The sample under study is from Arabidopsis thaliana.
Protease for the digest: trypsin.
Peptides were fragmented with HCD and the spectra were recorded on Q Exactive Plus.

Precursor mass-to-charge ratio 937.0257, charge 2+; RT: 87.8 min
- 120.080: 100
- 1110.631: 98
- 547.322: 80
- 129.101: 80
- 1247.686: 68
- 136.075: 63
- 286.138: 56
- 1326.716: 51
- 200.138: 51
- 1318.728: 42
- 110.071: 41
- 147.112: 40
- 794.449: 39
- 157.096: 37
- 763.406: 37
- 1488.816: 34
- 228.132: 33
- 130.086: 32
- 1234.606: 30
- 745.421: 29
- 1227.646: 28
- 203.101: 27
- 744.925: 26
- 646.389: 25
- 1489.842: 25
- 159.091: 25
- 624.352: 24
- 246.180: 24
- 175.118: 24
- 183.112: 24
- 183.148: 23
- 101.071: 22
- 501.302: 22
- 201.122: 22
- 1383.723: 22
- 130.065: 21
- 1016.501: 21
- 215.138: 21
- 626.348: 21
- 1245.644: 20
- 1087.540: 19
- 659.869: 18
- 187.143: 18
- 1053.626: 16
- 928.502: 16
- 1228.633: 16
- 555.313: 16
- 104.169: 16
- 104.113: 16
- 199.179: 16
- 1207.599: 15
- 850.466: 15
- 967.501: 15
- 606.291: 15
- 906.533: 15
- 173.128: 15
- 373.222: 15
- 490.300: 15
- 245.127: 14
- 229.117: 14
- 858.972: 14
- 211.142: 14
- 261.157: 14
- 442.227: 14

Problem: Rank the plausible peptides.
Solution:
- GVEVGLAHGFFLVGPFVK, 0.99

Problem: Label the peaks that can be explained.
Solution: y1 +K = 147.112 | y2 +V = 246.180 | y4 +PF = 490.300 | y5 +G = 547.322 | y6 +V = 646.389 | y8 +FL = 906.533 | y10 +GF = 1110.631 | y11 +H = 1247.686 | y11^2 = 624.352 | y12 +A = 1318.728 | y12^2 = 659.869 | y14 +GL = 1488.816 | y14^2 = 744.925 | y15^2 +V = 794.449 | y16^2 +E = 858.972 | b2 +GV = 157.096 | b3 +E = 286.138 | b5 +VG = 442.227 | b6 +L = 555.313 | b7 +A = 626.348 | b8 +H = 763.406 | b10 +GF = 967.501 | b12 +FL = 1227.646 | b13 +V = 1326.716 | b14 +G = 1383.723 | y1-NH3 = 130.086 | y16-NH3^2 = 850.466 | a2 = 129.101 | precursor-NH3^2 = 928.502 | internal VE-CO = 201.122 | internal VE = 229.117 | internal PF = 245.127 | internal FL = 261.157 | imm H = 110.071 | imm F = 120.080 | y14^2 M+1 = 745.421

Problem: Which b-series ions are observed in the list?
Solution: b2, b3, b5, b6, b7, b8, b10, b12, b13 and b14.

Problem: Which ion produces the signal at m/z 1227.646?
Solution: The signal at m/z 1227.646 corresponds to b12, namely the first 12 residues (GVEVGLAHGFFL), charge 1+.

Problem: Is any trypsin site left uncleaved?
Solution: It has none.

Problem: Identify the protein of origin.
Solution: Photosystem I reaction center subunit XI, chloroplastic (PSAL, Q9SUI4), residues 104 to 121.